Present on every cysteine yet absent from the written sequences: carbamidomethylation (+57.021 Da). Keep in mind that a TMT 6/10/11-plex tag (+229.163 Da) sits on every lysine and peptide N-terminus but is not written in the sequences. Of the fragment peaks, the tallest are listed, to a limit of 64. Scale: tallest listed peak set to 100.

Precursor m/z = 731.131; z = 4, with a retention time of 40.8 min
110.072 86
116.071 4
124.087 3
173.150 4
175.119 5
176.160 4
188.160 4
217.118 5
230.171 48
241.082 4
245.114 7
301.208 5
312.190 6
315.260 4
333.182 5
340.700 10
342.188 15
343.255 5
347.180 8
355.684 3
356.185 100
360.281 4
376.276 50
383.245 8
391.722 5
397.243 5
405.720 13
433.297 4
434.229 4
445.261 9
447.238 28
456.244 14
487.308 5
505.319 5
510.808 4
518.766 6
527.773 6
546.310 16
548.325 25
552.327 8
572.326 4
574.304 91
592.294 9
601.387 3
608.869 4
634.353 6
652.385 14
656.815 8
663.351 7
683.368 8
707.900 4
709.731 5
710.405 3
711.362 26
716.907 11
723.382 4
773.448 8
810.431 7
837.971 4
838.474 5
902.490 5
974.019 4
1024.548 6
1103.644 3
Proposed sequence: ASGEHVTE(+14.02)EEIESLM(+15.99)KDGDK
Probability correct: 80%
Lower-ranked matches: ASGEHVTEE(+14.02)EIESLM(+15.99)KDGDK, 10%
From protein: Troponin C, skeletal muscle (Tnnc2, P20801); Taxon: Mus musculus; Neutral mass: 2920.495 Da
Assignments (best match):
110.072 86 immonium H
116.071 4 n/a
124.087 3 n/a
173.150 4 n/a
175.119 5 n/a
176.160 4 n/a
188.160 4 n/a
217.118 5 int TE(+14.02)-CO
230.171 48 tag ion
241.082 4 n/a
245.114 7 int TE(+14.02)
301.208 5 b1
312.190 6 n/a
315.260 4 n/a
333.182 5 n/a
340.700 10 n/a
342.188 15 n/a
343.255 5 n/a
347.180 8 b5-H2O++
355.684 3 n/a
356.185 100 b5++
360.281 4 n/a
376.276 50 y1
383.245 8 n/a
391.722 5 n/a
397.243 5 n/a
405.720 13 b6++
433.297 4 n/a
434.229 4 n/a
445.261 9 b3
447.238 28 b7-H2O++
456.244 14 b7++
487.308 5 n/a
505.319 5 n/a
510.808 4 y5++
518.766 6 b8-H2O++
527.773 6 b8++
546.310 16 a4
548.325 25 y3
552.327 8 n/a
572.326 4 n/a
574.304 91 b4
592.294 9 b9++
601.387 3 n/a
608.869 4 n/a
634.353 6 n/a
652.385 14 n/a
656.815 8 b10++
663.351 7 y4
683.368 8 a5
707.900 4 n/a
709.731 5 n/a
710.405 3 n/a
711.362 26 b5
716.907 11 n/a
723.382 4 n/a
773.448 8 n/a
810.431 7 b6
837.971 4 n/a
838.474 5 n/a
902.490 5 n/a
974.019 4 n/a
1024.548 6 n/a
1103.644 3 y6-CH4SO

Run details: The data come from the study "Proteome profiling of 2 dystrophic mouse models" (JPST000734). Organism of origin: Mus musculus. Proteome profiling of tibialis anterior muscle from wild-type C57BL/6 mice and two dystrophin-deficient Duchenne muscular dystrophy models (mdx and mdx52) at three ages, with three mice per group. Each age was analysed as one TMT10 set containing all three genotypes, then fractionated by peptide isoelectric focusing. The sample: strain: C57BL/6 background; material: tibialis anterior muscle; health: mixed: healthy and Duchenne muscular dystrophy models; multiplexed genotypes: wild type, mdx, mdx52 (3 mice each); fraction: IEF fraction 42. For digestion, trypsin was used. Peptides were fragmented with HCD and the spectra were recorded on Q Exactive.